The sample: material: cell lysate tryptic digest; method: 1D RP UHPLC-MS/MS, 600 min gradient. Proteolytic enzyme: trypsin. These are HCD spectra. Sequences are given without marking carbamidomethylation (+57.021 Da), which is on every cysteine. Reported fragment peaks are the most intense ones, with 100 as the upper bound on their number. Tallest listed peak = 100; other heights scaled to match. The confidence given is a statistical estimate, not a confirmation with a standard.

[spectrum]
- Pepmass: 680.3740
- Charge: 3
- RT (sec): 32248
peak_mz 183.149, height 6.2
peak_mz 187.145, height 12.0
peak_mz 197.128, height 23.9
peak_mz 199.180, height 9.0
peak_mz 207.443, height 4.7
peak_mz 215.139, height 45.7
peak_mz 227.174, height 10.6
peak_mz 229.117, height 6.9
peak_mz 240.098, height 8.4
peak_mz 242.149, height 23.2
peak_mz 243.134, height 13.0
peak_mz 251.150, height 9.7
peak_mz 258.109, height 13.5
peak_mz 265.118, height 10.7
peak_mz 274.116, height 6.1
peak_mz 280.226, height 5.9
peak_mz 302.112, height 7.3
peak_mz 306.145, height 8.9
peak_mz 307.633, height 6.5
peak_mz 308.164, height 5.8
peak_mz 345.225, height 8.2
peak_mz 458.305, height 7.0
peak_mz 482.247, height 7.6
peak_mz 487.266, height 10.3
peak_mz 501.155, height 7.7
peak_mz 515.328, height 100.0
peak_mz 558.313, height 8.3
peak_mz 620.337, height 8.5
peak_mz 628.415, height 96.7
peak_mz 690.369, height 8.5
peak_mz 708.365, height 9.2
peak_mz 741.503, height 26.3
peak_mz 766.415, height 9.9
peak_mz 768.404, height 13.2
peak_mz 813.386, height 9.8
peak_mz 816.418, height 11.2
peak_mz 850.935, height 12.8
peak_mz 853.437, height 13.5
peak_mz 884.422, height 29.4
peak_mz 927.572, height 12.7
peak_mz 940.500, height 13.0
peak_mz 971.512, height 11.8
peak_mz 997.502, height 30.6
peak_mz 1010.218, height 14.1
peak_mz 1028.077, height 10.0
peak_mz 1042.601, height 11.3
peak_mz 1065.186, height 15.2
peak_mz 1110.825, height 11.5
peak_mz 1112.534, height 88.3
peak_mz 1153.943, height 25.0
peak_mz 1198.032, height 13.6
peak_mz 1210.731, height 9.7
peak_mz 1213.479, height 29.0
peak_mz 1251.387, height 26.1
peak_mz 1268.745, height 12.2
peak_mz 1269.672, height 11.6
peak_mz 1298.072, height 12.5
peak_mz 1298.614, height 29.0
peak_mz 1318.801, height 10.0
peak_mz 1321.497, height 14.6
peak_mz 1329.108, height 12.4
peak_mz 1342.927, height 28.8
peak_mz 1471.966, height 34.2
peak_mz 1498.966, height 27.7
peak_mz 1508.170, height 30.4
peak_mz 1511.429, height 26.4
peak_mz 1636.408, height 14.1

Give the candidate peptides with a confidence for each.
#1 [Carbamyl]-IQDRQEAIDWLLGLAVR, probability 99%

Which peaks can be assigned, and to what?
345.225: y(3) +AVR
458.305: y(4) +L
515.328: y(5) +G
628.415: y(6) +L
741.503: y(7) +L
927.572: y(8) +W
1042.601: y(9) +D
813.386: b(6)
884.422: b(7) +A
997.502: b(8) +I
1112.534: b(9) +D
1298.614: b(10) +W
242.149: internal-GLA

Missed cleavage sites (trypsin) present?
After R4; 1 in total.